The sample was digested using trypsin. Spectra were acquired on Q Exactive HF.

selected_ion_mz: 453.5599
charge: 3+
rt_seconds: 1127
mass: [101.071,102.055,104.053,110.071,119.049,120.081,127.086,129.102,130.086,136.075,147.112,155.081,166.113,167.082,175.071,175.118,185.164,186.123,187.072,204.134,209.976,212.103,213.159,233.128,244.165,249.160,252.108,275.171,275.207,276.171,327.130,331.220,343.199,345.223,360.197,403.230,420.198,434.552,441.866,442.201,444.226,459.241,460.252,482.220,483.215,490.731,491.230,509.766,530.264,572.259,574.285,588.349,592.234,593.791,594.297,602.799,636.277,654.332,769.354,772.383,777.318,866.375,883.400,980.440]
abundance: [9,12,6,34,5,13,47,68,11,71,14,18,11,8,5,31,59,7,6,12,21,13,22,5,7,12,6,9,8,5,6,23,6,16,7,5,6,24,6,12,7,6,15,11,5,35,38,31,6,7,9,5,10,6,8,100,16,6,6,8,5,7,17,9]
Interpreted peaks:
m/z 175.118: y1
m/z 331.220: y2
m/z 166.113: y2^2+
m/z 459.241: y7^2+
m/z 509.766: y8^2+
m/z 574.285: y9^2+
m/z 602.799: y10^2+
m/z 434.552: y11^3+
m/z 155.081: b2
m/z 212.103: b3
m/z 530.264: y4-NH3
m/z 593.791: y10-H2O^2+
m/z 127.086: a2
m/z 343.199: int(TQL)
m/z 101.071: immonium Q
m/z 102.055: immonium E
Best hit: GPGETQLETDRR
Probability correct: 99%
PTMs: none; Theoretical neutral mass: 1357.6586 Da; Mass error: -0.5 ppm; Explained intensity: 34%; Backbone bonds with an ion: 7 of 11; Precursor neutral mass: 1357.658 Da